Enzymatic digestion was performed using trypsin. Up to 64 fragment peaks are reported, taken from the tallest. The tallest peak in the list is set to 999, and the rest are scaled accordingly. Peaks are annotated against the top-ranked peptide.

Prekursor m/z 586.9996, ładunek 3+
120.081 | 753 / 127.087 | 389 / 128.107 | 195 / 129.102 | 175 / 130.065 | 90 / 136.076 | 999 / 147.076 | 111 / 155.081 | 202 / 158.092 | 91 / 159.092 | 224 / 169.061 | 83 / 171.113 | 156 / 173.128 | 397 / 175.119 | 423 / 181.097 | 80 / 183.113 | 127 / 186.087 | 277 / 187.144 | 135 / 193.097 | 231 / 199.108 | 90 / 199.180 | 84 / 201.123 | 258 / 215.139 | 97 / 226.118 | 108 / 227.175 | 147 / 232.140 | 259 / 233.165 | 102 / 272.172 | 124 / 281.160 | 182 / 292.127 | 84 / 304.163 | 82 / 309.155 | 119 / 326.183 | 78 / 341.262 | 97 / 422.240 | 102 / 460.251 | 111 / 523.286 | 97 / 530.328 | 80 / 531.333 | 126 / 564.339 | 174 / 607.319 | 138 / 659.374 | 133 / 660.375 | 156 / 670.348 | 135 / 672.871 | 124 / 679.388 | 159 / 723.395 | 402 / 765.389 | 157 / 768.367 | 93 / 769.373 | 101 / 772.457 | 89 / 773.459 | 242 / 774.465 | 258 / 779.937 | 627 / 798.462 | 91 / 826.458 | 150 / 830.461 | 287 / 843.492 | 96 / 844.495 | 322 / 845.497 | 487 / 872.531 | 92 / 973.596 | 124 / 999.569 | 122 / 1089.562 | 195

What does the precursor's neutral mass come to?
Neutral mass = 3 × (m/z − 1.00728) = 1757.977 Da.

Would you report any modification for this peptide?
The answer is no.

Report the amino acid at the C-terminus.
Arginine, i.e. R.

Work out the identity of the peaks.
- F immonium, 120.081
- y(15)²⁺, 779.937
- y(1), 175.119
- y(14)²⁺, 723.395
- a(2), 173.128
- y(16)²⁺, 830.461
- y(2), 232.140
- b(2), 201.123
- y(11), 1089.562
- y(7), 765.389
- y(5), 607.319
- b(2)-H2O, 183.113
- y(13)²⁺, 672.871
- y(4), 460.251
- int PGA, 226.118
- y(1)-NH3, 158.092
- y(5)²⁺, 304.163
- y(3)²⁺, 181.097

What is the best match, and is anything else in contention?
VTLTVRPGAVSAFVEGR [99%]

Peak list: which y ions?
y1, y2, y3, y4, y5, y7, y11, y13, y14, y15 and y16.

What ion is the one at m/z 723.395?
m/z 723.395 = y(14)²⁺; the last 14 residues (TVRPGAVSAFVEGR), charge 2+.

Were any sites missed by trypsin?
No, none.